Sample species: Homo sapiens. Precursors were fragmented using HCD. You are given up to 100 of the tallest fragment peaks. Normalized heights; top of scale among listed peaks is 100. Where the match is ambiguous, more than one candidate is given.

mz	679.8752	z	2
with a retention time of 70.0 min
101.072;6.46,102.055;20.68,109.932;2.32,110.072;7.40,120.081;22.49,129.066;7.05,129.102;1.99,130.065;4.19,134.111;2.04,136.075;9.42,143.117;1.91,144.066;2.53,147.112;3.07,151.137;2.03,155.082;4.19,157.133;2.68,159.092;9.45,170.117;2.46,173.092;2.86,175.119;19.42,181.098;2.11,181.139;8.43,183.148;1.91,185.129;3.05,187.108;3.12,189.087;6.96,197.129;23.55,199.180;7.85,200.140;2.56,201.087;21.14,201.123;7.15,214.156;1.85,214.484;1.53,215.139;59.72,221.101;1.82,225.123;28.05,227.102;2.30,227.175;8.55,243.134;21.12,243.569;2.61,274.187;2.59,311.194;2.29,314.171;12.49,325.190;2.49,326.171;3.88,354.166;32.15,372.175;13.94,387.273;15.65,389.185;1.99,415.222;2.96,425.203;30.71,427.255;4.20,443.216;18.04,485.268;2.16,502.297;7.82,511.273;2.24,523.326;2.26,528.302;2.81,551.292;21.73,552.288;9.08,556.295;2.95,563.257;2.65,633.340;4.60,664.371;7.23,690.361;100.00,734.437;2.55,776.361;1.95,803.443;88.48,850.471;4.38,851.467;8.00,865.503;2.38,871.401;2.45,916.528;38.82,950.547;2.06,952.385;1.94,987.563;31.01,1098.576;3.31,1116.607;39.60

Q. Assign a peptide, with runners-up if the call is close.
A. EIEALLGMDLVR - 99%

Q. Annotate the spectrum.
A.
  690.361 y6+
  803.443 y7+
  215.139 a2+
  1116.607 y10+
  916.528 y8+
  354.166 b3-H2O+
  987.563 y9+
  425.203 b4-H2O+
  225.123 b2-H2O+
  201.087 EA internal
  243.134 b2+
  102.055 a1+
  175.119 y1+
  443.216 b4+
  387.273 y3+
  372.175 b3+
  314.171 IEA internal
  227.175 LL internal
  199.180 LL-CO internal
  502.297 y4+
  633.340 y5+
  427.255 IEAL internal
  185.129 AL internal
  415.222 a4+
  556.295 b5+
  173.092 EA-CO internal
  528.302 a5+
  157.133 AL-CO internal
  274.187 y2+
  485.268 y4-NH3+

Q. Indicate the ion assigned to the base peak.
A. Identity of m/z 690.361: y6+ - the last 6 residues (GMDLVR), charge 1+.

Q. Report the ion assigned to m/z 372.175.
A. m/z 372.175, ion b3+, the first 3 residues (EIE), charge 1+.